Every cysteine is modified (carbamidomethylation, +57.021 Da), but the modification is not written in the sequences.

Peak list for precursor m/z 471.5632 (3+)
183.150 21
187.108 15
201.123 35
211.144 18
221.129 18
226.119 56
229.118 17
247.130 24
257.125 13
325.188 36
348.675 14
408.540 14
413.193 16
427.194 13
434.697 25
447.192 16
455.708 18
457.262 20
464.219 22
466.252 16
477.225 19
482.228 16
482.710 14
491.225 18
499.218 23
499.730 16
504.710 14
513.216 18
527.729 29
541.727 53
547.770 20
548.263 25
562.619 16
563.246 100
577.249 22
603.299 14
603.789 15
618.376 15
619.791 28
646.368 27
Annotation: 466.252 [y9-H2O^2]
Rank 1: GDQYPIALEGALK with a calcium ion in place of two protons (+37.947 Da) (unlocalised)
Assignment confidence: 0.40
Also possible: something else (prob. 0.60)

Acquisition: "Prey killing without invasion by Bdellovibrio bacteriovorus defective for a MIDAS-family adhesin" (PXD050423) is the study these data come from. Urea denaturation, TCEP reduction, chloroacetamide alkylation, LysC and trypsin digestion, C18 stage-tip desalting; nanoLC (C18, 120 min gradient) on Q Exactive, DDA, HCD. Proteins were proteolysed with trypsin. MS2 spectra: HCD, acquired on Q Exactive.